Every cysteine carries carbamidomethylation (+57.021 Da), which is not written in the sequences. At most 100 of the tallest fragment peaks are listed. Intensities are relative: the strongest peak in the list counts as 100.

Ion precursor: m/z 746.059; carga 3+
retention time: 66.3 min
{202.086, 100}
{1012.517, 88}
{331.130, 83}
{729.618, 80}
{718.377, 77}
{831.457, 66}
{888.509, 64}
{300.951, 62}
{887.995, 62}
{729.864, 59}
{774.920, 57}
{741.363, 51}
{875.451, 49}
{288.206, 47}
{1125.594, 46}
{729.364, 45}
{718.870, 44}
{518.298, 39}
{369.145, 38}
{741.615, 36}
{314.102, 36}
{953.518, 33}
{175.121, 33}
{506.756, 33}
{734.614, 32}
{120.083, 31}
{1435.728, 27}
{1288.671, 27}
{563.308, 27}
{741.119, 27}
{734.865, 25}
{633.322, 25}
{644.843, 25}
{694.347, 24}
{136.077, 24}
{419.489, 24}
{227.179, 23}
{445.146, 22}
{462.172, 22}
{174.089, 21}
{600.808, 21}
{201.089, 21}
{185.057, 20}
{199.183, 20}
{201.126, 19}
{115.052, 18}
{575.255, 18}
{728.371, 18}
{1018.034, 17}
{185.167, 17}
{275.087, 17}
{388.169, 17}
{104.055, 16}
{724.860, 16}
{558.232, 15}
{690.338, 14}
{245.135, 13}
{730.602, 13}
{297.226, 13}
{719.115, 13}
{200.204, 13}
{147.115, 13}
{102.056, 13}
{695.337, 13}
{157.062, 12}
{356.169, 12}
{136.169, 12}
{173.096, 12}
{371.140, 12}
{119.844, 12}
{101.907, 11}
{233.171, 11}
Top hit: SNEMLLIFYLHELDTEIR
How sure: confident, 99%
Mods: none
Chemical formula: C101H158N24O31S
Theoretical neutral mass: 2235.1246 Da
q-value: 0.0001
Measured neutral mass: 2235.155 Da
What each peak is: 175.121 is y1; 288.206 is y2; 518.298 is y4; 633.322 is y5; 875.451 is y7; 1012.517 is y8; 506.756 is y8++; 1125.594 is y9; 563.308 is y9++; 1288.671 is y10; 644.843 is y10++; 1435.728 is y11; 718.377 is y11++; 774.920 is y12++; 831.457 is y13++; 887.995 is y14++; 953.518 is y15++; 1018.034 is y16++; 202.086 is b2; 331.130 is b3; 462.172 is b4; 575.255 is b5; 729.364 is y6-NH3; 185.057 is b2-NH3; 314.102 is b3-NH3; 445.146 is b4-NH3; 558.232 is b5-NH3; 174.089 is a2; 199.183 is int. LL-CO; 227.179 is int. LL; 245.135 is int. ML; 102.056 is Imm-E; 104.055 is Imm-M; 120.083 is Imm-F; 136.077 is Imm-Y

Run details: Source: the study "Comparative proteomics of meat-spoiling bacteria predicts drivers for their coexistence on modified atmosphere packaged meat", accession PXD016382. The peptides come from proteins digested with trypsin. Tandem mass spectra were obtained on Q Exactive HF-X by means of HCD fragmentation.